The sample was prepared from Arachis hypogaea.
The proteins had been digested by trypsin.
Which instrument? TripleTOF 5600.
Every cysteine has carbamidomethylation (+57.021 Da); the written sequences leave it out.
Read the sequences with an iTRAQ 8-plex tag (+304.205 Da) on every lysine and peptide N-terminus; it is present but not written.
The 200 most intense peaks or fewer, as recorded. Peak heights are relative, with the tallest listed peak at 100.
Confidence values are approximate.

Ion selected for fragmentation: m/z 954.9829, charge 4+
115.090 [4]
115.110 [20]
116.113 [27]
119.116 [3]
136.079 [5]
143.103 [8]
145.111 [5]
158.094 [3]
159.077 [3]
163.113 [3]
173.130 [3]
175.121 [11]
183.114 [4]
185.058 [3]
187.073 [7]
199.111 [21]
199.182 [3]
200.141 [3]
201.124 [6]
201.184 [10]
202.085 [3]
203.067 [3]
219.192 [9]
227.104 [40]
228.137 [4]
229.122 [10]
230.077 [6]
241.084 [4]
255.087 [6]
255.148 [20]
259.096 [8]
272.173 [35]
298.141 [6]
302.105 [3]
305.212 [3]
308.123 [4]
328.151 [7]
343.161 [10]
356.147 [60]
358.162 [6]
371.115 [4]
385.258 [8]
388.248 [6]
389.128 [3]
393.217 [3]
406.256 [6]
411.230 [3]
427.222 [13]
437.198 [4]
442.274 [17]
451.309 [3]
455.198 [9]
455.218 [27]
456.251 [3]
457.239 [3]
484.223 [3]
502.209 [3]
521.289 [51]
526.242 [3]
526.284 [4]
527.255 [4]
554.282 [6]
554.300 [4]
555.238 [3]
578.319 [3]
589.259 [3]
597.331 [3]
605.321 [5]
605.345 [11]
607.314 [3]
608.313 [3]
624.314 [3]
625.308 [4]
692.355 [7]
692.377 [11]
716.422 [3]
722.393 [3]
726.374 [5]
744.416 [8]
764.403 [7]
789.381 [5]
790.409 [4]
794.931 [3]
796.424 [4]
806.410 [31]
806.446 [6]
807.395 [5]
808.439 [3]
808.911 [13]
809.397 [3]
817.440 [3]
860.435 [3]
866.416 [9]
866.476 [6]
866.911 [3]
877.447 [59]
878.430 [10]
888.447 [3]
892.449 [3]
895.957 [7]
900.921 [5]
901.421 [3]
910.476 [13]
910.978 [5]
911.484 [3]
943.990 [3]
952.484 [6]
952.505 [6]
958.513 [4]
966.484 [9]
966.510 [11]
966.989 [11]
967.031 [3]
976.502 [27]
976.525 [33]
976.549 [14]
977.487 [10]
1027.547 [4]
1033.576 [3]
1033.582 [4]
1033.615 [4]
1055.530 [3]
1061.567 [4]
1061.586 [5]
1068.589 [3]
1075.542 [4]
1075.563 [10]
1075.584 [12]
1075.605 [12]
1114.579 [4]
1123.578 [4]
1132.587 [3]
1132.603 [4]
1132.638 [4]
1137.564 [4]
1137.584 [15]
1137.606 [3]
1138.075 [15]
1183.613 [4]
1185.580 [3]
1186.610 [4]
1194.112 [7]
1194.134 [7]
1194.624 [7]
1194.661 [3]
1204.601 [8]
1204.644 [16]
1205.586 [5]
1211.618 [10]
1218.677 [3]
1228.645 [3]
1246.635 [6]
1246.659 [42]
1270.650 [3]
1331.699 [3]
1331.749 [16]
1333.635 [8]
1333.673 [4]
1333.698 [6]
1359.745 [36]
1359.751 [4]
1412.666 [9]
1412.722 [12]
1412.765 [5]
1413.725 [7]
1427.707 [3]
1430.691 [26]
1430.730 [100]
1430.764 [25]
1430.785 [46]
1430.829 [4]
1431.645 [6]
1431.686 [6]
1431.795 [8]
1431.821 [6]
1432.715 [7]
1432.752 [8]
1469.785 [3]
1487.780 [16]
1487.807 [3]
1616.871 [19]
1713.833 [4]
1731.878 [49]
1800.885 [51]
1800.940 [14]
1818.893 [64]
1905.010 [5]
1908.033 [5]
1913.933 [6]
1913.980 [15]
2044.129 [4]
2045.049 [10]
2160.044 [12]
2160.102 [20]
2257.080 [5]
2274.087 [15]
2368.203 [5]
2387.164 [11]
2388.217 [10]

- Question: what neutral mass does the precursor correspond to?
  Result 3815.902 Da; calc: (m/z − 1.00728) × 4.

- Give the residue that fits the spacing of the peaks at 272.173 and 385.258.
  Observed 113.085, residue mass 113.084, matched to leucine or isoleucine (L/I).

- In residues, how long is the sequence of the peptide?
  Length: 33 residues.

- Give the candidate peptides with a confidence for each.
  * TDSRPSIANLAGEN(deam)SIIDNLPEEVVANSYGLPR (98%)

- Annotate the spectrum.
  reporter at 115.110 | reporter at 116.113 | reporter at 119.116 | y1-NH3 at 158.094 | int. SI-CO at 173.130 | y1 at 175.121 | int. SI-H2O at 183.114 | int. SI at 201.124 | int. DS at 203.067 | int. PE at 227.104 | int. DN at 230.077 | y2-NH3 at 255.148 | y2 at 272.173 | cleaved tag at 305.212 | int. SYG at 308.123 | int. IDN at 343.161 | int. PEE at 356.147 | int. EEV at 358.162 | y3 at 385.258 | int. GEN(deam)S at 389.128 | b1 at 406.256 | y4 at 442.274 | b2 at 521.289 | int. PEEVV at 554.282 | y5 at 605.345 | b3 at 608.313 | y6 at 692.377 | b12^2 at 744.416 | y7-NH3 at 789.381 | y7 at 806.410 | y8-NH3 at 860.435 | y8 at 877.447 | y16-NH3^2 at 878.430 | y9-H2O at 958.513 | b16^2 at 966.510 | y9 at 976.525 | b7 at 1061.586 | y10 at 1075.584 | b8 at 1132.638 | b19^2 at 1137.584 | y22-NH3^2 at 1185.580 | y11-H2O at 1186.610 | b20^2 at 1194.112 | b20^2 M+1 at 1194.624 | y11 at 1204.644 | a9 at 1218.677 | b9-H2O at 1228.645 | b9 at 1246.659 | a10 at 1331.749 | y12 at 1333.698 | b10 at 1359.745 | y13-H2O at 1412.722 | b11-H2O at 1412.765 | y13-H2O M+1 at 1413.725 | y13 at 1430.730 | b11 at 1430.785 | b12-H2O at 1469.785 | b12 at 1487.807 | b13 at 1616.871 | b14 at 1731.878 | b15-H2O at 1800.885 | b15 at 1818.893 | b16-H2O at 1913.980 | b17 at 2045.049 | b18 at 2160.102 | b19-NH3 at 2257.080 | y22 at 2387.164

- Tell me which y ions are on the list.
  y1, y2, y3, y4, y5, y6, y7, y8, y9, y10, y11, y12, y13 and y22.

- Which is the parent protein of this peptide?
  Arachin Ahy-2 (Q647H3), residues 478 to 510 (shared; other genes: 1).

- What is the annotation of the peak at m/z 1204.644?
  m/z 1204.644: y11, the last 11 residues (EVVANSYGLPR), charge 1+.

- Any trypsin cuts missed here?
  Zero.